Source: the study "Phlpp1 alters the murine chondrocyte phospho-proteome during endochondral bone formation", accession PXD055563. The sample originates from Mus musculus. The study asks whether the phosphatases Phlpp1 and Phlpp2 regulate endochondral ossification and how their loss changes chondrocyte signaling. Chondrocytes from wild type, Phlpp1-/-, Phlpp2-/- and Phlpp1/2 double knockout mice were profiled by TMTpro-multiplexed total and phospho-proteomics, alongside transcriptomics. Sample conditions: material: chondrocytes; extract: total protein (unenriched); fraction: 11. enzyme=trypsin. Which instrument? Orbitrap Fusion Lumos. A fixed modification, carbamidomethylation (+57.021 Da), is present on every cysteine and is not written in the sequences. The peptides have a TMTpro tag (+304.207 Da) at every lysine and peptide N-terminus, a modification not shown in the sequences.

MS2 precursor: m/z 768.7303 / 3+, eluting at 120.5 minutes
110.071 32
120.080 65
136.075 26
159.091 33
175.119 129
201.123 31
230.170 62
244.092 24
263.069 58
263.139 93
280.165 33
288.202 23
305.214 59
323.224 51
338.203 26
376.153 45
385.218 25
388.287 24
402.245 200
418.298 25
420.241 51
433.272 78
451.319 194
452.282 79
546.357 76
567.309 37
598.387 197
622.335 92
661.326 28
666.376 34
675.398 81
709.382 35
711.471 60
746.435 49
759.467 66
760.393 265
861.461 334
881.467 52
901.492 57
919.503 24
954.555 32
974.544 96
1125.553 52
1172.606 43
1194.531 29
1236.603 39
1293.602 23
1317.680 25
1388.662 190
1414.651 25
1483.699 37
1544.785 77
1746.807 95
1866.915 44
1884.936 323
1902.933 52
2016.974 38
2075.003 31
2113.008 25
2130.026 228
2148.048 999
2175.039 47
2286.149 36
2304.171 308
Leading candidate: DFVTNLVNSLDVGSDNIR and a sodium ion in place of a proton (+21.982 Da), position not fixed by the fragments [90%]
Protein: Collagen alpha-3(VI) chain (Col6a3, E9PWQ3)
Annotation:
- y17, 1884.936
- parent, 2304.171
- y7, 760.393
- y3, 402.245
- y1, 175.119
- b11, 1544.785
- Imm-F, 120.080
- cleaved tag, 305.214
- b5, 881.467
- b15, 1902.933
- b1, 420.241
- y17-18, 1866.915
- b16, 2016.974
- b2, 567.309
- b3, 666.376
- y11-17, 1194.531
- y6, 661.326
- y3-17, 385.218
- y2, 288.202
- y12-17, 1293.602